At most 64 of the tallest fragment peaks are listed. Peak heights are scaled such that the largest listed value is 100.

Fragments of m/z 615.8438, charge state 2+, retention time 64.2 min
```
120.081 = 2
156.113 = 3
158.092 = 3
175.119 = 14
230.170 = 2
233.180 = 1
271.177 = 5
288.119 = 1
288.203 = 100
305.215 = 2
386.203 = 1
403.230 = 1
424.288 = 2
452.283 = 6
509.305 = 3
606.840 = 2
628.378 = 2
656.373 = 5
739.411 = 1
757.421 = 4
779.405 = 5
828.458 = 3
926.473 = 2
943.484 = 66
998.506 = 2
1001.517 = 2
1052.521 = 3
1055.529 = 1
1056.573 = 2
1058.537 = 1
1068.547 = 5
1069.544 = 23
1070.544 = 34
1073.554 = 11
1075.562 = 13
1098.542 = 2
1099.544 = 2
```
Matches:
* [TMTpro]-FGFTADLR | very strong
PTMs: a TMTpro tag on the N-terminus
Mass error: +0.1 ppm
Share of listed intensity explained: 68%
Backbone bonds with an ion: 7 of 7
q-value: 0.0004
Termini: one end was not made by the enzyme
Peak labels: 120.081 [F immonium], 158.092 [y1-NH3], 175.119 [y1], 271.177 [y2-NH3], 288.119 [int. TAD], 288.203 [y2], 305.215 [intact tag], 386.203 [y3-NH3], 403.230 [y3], 424.288 [a1], 452.283 [b1], 509.305 [b2], 606.840 [prec-H2O++], 628.378 [a3], 656.373 [b3], 739.411 [b4-H2O], 757.421 [b4], 779.405 [y7], 828.458 [b5], 943.484 [b6], 1056.573 [b7]

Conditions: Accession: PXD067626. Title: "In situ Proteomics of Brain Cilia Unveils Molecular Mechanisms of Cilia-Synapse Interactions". The specimen is from Mus musculus. The sample: extract: streptavidin-enriched biotinylated proteins; fraction: fraction 9. Proteolysis was carried out with trypsin. Fragmentation method: HCD.